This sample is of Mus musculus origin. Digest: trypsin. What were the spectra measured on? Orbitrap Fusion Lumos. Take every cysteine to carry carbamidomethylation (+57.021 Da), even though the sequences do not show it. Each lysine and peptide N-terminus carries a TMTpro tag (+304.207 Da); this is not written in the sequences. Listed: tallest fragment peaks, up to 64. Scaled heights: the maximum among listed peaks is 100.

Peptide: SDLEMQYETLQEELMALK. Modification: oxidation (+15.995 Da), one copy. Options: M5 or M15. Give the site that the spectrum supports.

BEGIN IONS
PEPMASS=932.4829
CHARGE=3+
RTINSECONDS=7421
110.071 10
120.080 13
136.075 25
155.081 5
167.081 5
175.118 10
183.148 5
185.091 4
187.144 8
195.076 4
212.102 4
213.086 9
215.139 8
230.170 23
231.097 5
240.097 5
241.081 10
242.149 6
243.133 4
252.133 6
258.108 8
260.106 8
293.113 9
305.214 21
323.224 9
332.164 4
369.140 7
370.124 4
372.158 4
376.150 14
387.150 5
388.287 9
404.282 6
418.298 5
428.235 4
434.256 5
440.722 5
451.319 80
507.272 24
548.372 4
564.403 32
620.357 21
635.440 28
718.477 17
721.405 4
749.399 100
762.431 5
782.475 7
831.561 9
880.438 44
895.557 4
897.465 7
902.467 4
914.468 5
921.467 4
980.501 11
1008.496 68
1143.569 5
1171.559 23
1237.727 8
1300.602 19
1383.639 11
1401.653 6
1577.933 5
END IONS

The residue carrying it is M15: SDLEMQYETLQEELM[Oxidation]ALK. For b5 at 880.438, b6 at 1008.496 and b7 at 1171.559, M15 gives a match and placement on M5 gives none.

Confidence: secure, 99%
Ion assignments:
* 451.32 = y1
* 564.40 = y2
* 635.44 = y3
* 782.48 = y4
* 895.56 = y5
* 507.27 = b2
* 620.36 = b3
* 749.40 = b4
* 880.44 = b5
* 1008.50 = b6
* 1171.56 = b7
* 1300.60 = b8
* 1401.65 = b9
* 718.48 = y4-CH4SO
* 831.56 = y5-CH4SO
* 1383.64 = b9-H2O
* 721.41 = a4
* 980.50 = a6
* 1143.57 = a7
* 187.14 = internal-TL-CO
* 213.09 = internal-ET-H2O
* 215.14 = internal-TL
* 231.10 = internal-ET
* 240.10 = internal-QE-H2O
* 242.15 = internal-LQ
* 243.13 = internal-LE
* 258.11 = internal-QE
* 260.11 = internal-MQ
* 293.11 = internal-YE
* 332.16 = internal-LM[Oxidation]A
* 369.14 = internal-QEE-H2O
* 387.15 = internal-QEE
* 136.08 = immonium Y
* 305.21 = whole tag